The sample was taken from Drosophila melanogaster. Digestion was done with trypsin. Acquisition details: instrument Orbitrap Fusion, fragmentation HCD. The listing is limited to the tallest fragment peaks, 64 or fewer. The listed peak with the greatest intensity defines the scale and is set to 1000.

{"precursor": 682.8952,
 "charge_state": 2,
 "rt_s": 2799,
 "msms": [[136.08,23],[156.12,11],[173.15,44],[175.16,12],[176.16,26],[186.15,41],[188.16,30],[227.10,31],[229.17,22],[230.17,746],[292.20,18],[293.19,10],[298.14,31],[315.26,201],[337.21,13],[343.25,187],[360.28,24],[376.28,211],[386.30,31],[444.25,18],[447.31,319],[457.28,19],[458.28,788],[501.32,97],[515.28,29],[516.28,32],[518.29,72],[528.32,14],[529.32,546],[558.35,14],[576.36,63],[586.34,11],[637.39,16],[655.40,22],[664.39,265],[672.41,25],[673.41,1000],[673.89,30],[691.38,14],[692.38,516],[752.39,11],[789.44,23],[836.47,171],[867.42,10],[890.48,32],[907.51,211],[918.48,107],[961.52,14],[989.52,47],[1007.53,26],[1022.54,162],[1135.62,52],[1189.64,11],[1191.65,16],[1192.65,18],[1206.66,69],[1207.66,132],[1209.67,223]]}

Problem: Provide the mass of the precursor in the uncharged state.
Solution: 1363.776 Da, i.e. (m/z − 1.00728) × 2.

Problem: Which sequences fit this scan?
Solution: [TMT6plex]-IDAYPEAK[TMT6plex] - 99%

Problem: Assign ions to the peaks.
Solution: 136.08 [immonium Y], 227.10 [internal PE], 230.17 [intact tag], 298.14 [internal PEA], 315.26 [a1+], 337.21 [y4++], 343.25 [b1+], 376.28 [y1+], 447.31 [y2+], 458.28 [b2+], 501.32 [a3+], 529.32 [b3+], 558.35 [y3-H2O+], 576.36 [y3+], 655.40 [y4-H2O+], 664.39 [a4+], 673.41 [y4+], 673.89 [parent-H2O++], 692.38 [b4+], 789.44 [b5+], 836.47 [y5+], 890.48 [y6-NH3+], 907.51 [y6+], 918.48 [b6+], 961.52 [a7+], 989.52 [b7+], 1022.54 [y7+]

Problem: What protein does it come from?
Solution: Protein Obscurin (Obsc, A8DYP0), residues 1528 to 1535.